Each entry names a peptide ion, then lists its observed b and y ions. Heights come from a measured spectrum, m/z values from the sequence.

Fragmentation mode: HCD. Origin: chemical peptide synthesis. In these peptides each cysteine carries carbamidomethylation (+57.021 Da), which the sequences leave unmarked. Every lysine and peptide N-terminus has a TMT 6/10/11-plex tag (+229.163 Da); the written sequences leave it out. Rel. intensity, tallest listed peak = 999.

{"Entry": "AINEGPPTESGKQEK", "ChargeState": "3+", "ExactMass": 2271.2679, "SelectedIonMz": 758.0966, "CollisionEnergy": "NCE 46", "mz": [301.207,376.276,414.291,505.318,524.332,528.334,567.848,632.369,633.377,657.377,714.398,731.419,779.946,808.456,811.451,1047.656,1134.688,1138.594,1263.731,1364.779,1461.831], "intensity": [999,250,370,120,20,430,40,20,100,230,290,60,30,20,40,20,30,10,10,10,30], "assignment": ["b1","y1","b2","y2","y5^2+","b3","y6^2+","y7^2+","y3","b4","b5","y9^2+","y10^2+","y11^2+","b6","y5","y6","b9","y7","y8","y9"]}

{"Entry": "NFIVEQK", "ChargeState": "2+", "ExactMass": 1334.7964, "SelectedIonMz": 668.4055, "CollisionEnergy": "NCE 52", "mz": [344.213,376.276,491.282,504.334,604.366,633.377,703.434,732.445,832.477], "intensity": [999,140,480,50,150,30,30,20,10], "assignment": ["b1","y1","b2","y2","b3","y3","b4","y4","b5"]}

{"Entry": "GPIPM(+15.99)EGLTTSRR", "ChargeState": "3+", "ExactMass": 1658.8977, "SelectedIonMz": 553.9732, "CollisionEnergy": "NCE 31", "mz": [175.119,260.154,287.192,310.677,367.219,384.244,395.730,418.252,460.251,497.328,519.300,582.296,620.347,687.364,733.432,741.417,743.400,790.453,870.459,919.496,927.481], "intensity": [365,38,115,58,38,38,557,38,58,999,192,77,154,115,38,38,173,58,96,38,77], "assignment": ["y1","y4^2+","b1","y5^2+","y6^2+","b2","y7^2+","y3","y8^2+","b3","y4","y10^2+","y5","y12^2+","y6","b5","b12^2+","y7","b6","y8","b7"]}

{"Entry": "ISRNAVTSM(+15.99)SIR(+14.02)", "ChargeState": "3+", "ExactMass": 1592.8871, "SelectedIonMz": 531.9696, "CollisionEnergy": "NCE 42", "mz": [189.135,293.697,302.219,343.254,350.719,386.237,389.251,430.286,435.772,486.295,529.811,603.329,623.318,646.845,703.387,724.366,771.467], "intensity": [999,260,260,150,140,140,180,120,100,120,220,40,40,20,20,50,30], "assignment": ["y1","b3^2+","y2","b1","b4^2+","b5^2+","y3","b2","b6^2+","b7^2+","b8^2+","b9^2+","y5","b10^2+","b11^2+","y6","b5"]}

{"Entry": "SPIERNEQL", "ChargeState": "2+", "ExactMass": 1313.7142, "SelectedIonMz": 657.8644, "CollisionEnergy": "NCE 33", "mz": [260.160,317.202,406.745,463.766,499.767,503.246,527.339,528.288,592.317,656.382,659.347,788.390,812.483,901.474,998.527,1055.568], "intensity": [90,999,210,200,40,20,270,809,509,390,250,40,30,30,709,30], "assignment": ["y2","b1","b5^2+","b6^2+","y8^2+","y4","b3","b7^2+","b8^2+","b4","y5","y6","b5","y7","y8","b7"]}

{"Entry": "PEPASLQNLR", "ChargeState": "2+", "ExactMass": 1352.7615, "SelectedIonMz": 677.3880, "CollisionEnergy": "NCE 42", "mz": [175.119,288.203,327.223,402.246,456.266,514.280,530.305,553.318,624.355,643.389,711.387,730.421,801.458,824.472,898.510,952.530,1027.553,1066.573], "intensity": [719,170,40,90,809,30,100,50,240,60,569,90,80,240,999,130,90,100], "assignment": ["y1","y2","b1","y3","b2","y9^2+","y4","b3","b4","y5","b5","y6","y7","b6","y8","b7","y9","b8"]}

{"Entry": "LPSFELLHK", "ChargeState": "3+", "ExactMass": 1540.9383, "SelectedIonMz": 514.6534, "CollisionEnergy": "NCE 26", "mz": [257.171,313.713,343.254,370.255,376.276,434.776,508.311,513.335,527.339,583.842,600.353,626.419,674.407,739.503,803.450,916.534,1029.618], "intensity": [916,294,94,176,470,35,35,999,82,165,141,200,117,35,529,388,259], "assignment": ["y2^2+","y3^2+","b1","y4^2+","y1","y5^2+","y6^2+","y2","b3","b8^2+","y8^2+","y3","b4","y4","b5","b6","b7"]}

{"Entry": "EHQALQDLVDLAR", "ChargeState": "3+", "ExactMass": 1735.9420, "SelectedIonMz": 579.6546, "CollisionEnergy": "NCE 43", "mz": [175.119,246.156,248.639,312.669,348.187,359.213,359.240,404.729,468.759,474.267,496.272,526.272,573.336,624.330,686.420,695.367,801.446,808.451,929.505,1042.589,1113.626], "intensity": [240,50,130,999,400,150,260,30,10,110,589,30,100,120,120,90,100,20,60,30,10], "assignment": ["y1","y2","b2^2+","b3^2+","b4^2+","b1","y3","b5^2+","b6^2+","y4","b2","b7^2+","y5","b3","y6","b4","y7","b5","y8","y9","y10"]}

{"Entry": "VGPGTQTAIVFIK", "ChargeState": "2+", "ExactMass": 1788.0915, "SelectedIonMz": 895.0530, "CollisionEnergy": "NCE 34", "mz": [329.239,376.276,386.260,489.360,540.334,636.428,641.382,702.427,730.937,735.497,769.441,848.581,870.488,919.618,941.525,1020.665,1054.609,1148.724,1153.678,1249.772,1300.746,1403.846,1413.830,1460.867], "intensity": [729,999,430,619,60,569,90,40,130,420,170,200,160,180,300,160,320,80,270,30,130,100,90,200], "assignment": ["b1","y1","b2","y2","b4","y3","b5","y11^2+","y12^2+","y4","b6","y5","b7","y6","b8","y7","b9","y8","b10","y9","b11","y11","b12","y12"]}

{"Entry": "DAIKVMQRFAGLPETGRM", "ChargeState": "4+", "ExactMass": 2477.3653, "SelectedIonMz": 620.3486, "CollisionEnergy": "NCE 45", "mz": [150.058,306.159,345.197,345.666,363.181,416.234,443.792,464.229,467.620,493.326,529.318,540.322,558.846,559.329,593.271,597.023,622.875,629.374,672.389,690.324,712.066,809.979,838.490,860.429,895.032,931.467,1078.535], "intensity": [200,60,789,100,90,450,999,689,200,829,370,60,519,370,250,260,380,60,220,809,100,60,220,220,90,210,200], "assignment": ["y1","y2","b1","y6^2+","y3","b2","b4^2+","y4","b8^3+","b5^2+","b3","b10^3+","b6^2+","b11^3+","y5","b12^3+","b7^2+","b13^3+","b14^3+","y6","y17^3+","b10^2+","b11^2+","y8","b12^2+","y9","y10"]}